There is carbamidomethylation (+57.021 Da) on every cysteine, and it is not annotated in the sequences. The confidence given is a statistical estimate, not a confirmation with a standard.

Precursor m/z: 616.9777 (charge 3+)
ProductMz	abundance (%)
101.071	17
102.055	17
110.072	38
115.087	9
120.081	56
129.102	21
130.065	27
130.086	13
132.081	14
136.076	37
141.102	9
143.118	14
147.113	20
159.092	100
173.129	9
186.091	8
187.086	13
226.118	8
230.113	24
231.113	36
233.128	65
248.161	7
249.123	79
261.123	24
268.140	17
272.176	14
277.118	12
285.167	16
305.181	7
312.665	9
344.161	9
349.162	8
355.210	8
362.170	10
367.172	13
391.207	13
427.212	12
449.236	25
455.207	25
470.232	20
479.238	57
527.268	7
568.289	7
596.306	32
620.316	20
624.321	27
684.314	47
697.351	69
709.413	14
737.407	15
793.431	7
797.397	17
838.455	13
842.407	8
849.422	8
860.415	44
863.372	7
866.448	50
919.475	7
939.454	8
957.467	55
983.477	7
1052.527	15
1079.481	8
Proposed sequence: QRPGQGLEWIGM[Oxidation]IHPN - secure
Cleavages seen: 8 of 15
Observed mass: 1847.911 Da
Order taken from the database: Q1-R2, P3-G6, G11-I13, P15-N16
Matched peaks: 101.071 = a1 | 102.055 = imm(E) | 110.072 = imm(H) | 159.092 = imm(W) | 230.113 = y2 | 268.140 = b2-17 | 285.167 = b2 | 312.665 = b6^2 | 349.162 = y3-18 | 367.172 = y3 | 455.207 = int(GM[Oxidation]IH) | 620.316 = y6-64 | 624.321 = b6 | 684.314 = y6 | 709.413 = a7 | 737.407 = b7 | 797.397 = y7 | 838.455 = a8 | 849.422 = b8-17 | 866.448 = b8 | 919.475 = y8-64 | 983.477 = y8 | 1052.527 = b9

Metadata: The proteins underwent trypsin digestion. Peptides were fragmented with HCD and the spectra were recorded on Q Exactive HF.